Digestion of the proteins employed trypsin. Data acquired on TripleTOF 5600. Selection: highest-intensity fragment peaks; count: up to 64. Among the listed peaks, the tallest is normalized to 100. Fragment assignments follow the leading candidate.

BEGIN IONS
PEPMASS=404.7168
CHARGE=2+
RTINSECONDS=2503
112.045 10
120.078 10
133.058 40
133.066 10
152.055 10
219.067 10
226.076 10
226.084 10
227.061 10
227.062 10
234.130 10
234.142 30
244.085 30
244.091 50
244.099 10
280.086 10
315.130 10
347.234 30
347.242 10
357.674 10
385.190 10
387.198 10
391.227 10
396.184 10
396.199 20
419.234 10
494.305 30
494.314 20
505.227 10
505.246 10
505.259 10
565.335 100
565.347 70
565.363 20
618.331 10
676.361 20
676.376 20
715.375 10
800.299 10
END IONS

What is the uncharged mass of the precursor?
It comes to 807.419 Da, via (m/z − 1.00728) × 2.

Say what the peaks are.
y2 +SK at 234.142, y3 +I at 347.234, y4 +F at 494.305, y5 +A at 565.335, b2 +DQ at 244.091, b3 +A at 315.130, y6-NH3 at 676.361, b2-H2O at 226.084, b2-NH3 at 227.062, parent-NH3++ at 396.199, imm. F at 120.078

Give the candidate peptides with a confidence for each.
DQAFISK (confidence 0.98)

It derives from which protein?
Guanosine nucleotide diphosphate dissociation inhibitor (CHLRE_09g388467v5, A8J146), residues 397 to 403.

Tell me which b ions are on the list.
b2 and b3.